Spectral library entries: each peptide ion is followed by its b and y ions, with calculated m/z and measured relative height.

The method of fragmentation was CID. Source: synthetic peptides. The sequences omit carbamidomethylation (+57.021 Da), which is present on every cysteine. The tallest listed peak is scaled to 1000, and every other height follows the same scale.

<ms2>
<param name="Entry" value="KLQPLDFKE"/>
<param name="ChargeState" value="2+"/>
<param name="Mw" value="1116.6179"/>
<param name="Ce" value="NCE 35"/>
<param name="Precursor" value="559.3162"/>
<mz_values>989.530 970.572 876.446 842.477 748.388 695.409 651.335 580.382 538.251 495.269 485.790 467.298 423.224 421.742 374.697 370.245 348.208 326.171 276.155 242.186</mz_values>
<intensity_values>140 150 60 280 490 1000 20 70 100 40 190 50 640 40 20 230 10 30 240 60</intensity_values>
<ion>"y8" "b8" "y7" "b7" "y6" "b6" "y5" "b5" "y4" "y8 2+" "b8 2+" "b4" "y3" "b7 2+" "y6 2+" "b3" "b6 2+" "y5 2+" "y2" "b2"</ion>
</ms2>

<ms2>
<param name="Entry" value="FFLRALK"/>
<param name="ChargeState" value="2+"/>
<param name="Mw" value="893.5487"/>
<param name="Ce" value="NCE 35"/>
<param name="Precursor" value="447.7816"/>
<mz_values>748.450 747.488 635.366 600.419 564.329 487.335 408.228 374.729 331.234 318.187 300.713 295.144 282.668 260.197 147.113</mz_values>
<intensity_values>1000 180 100 990 100 140 50 180 50 20 30 200 10 50 170</intensity_values>
<ion>"b6" "y6" "b5" "y5" "b4" "y4" "b3" "b6 2+" "y3" "b5 2+" "y5 2+" "b2" "b4 2+" "y2" "y1"</ion>
</ms2>

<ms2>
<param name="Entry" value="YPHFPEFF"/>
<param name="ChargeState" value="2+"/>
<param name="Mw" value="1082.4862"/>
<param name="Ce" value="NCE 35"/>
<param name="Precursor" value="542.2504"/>
<mz_values>920.430 918.414 823.377 771.346 686.318 642.303 460.719 459.711 412.192 398.182 386.177 313.155 261.123 166.086</mz_values>
<intensity_values>20 1000 30 470 80 30 190 990 10 80 40 450 30 290</intensity_values>
<ion>"y7" "b7" "y6" "b6" "y5" "b5" "y7 2+" "b7 2+" "y6 2+" "b3" "b6 2+" "y2" "b2" "y1"</ion>
</ms2>

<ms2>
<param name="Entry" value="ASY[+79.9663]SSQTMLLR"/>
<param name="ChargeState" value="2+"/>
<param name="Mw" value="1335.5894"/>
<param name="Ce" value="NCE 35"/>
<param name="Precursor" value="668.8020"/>
<mz_values>1178.528 1162.485 1049.401 936.317 935.498 848.466 805.276 761.434 704.229 633.375 589.767 576.170 532.328 489.138 424.737 402.106 401.287 317.191 288.203</mz_values>
<intensity_values>170 250 380 470 570 410 80 270 230 1000 160 100 380 160 20 240 560 10 320</intensity_values>
<ion>"y9" "b10" "b9" "b8" "y8" "y7" "b7" "y6" "b6" "y5" "y9 2+" "b5" "y4" "b4" "y7 2+" "b3" "y3" "y5 2+" "y2"</ion>
</ms2>

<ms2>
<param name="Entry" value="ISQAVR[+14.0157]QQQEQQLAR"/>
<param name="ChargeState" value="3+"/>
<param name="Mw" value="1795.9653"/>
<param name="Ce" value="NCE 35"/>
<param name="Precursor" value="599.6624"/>
<mz_values>1053.580 1000.517 925.521 872.458 842.448 811.934 798.932 797.463 776.416 744.400 734.903 719.873 699.384 669.404 655.844 649.850 615.357 591.815 564.791 527.294 500.762 499.287 487.299 463.264 436.733 400.219 399.235 372.704 359.240 335.206 329.182 308.182 246.156 244.153 201.123 175.119</mz_values>
<intensity_values>20 20 30 120 850 120 1000 130 110 290 920 120 460 130 90 360 220 160 110 730 40 70 180 120 60 90 30 50 100 30 20 30 60 10 60 20</intensity_values>
<ion>"b9" "y8" "b8" "y7" "y14 2+" "b14 2+" "y13 2+" "b7" "b13 2+" "y6" "y12 2+" "b12 2+" "y11 2+" "b6" "b11 2+" "y10 2+" "y5" "b10 2+" "y9 2+" "b9 2+" "y8 2+" "b5" "y4" "b8 2+" "y7 2+" "b4" "b7 2+" "y6 2+" "y3" "b6 2+" "b3" "y5 2+" "y2" "y4 2+" "b2" "y1"</ion>
</ms2>

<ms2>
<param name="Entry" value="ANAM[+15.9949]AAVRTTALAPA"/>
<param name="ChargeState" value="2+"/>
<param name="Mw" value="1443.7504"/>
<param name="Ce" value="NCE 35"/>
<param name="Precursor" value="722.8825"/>
<mz_values>1259.678 1258.657 1188.641 1187.620 1074.536 1041.605 1003.499 970.568 902.451 899.531 801.404 800.462 687.364 678.359 645.302 644.361 629.832 594.824 594.314 546.234 543.314 537.772 521.306 502.253 475.197 442.266 400.735 371.229 258.145</mz_values>
<intensity_values>410 870 350 750 120 20 60 30 40 20 50 50 70 310 60 40 1000 30 290 10 30 60 30 30 20 30 10 30 230</intensity_values>
<ion>"y13" "b13" "y12" "b12" "b11" "y11" "b10" "y10" "b9" "y9" "b8" "y8" "y14 2+" "b14 2+" "b7" "y7" "b13 2+" "y12 2+" "b12 2+" "b6" "y6" "b11 2+" "y11 2+" "b10 2+" "b5" "y5" "y8 2+" "y4" "y3"</ion>
</ms2>

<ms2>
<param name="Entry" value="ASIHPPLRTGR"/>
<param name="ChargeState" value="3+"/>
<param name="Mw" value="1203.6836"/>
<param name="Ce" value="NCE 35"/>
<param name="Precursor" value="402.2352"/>
<mz_values>699.426 602.373 567.331 523.815 515.793 467.272 409.219 398.743 350.217 333.188 302.166 175.119 159.076</mz_values>
<intensity_values>40 20 130 360 30 1000 110 40 480 30 20 20 30</intensity_values>
<ion>"y6" "y5" "y10 2+" "y9 2+" "b10 2+" "y8 2+" "b4" "y7 2+" "y6 2+" "y3" "b6 2+" "y1" "b2"</ion>
</ms2>

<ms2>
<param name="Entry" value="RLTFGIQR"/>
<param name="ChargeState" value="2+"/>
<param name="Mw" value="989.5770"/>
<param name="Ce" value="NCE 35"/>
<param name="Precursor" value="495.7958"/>
<mz_values>834.483 816.473 721.399 688.414 620.352 575.330 518.309 473.283 417.745 416.262 408.740 371.240 344.711 310.679 303.178 288.169 270.192 175.119</mz_values>
<intensity_values>597 1000 417 917 194 319 111 667 14 28 28 83 167 28 611 28 69 625</intensity_values>
<ion>"y7" "b7" "y6" "b6" "y5" "b5" "b4" "y4" "y7 2+" "y3" "b7 2+" "b3" "b6 2+" "y5 2+" "y2" "b5 2+" "b2" "y1"</ion>
</ms2>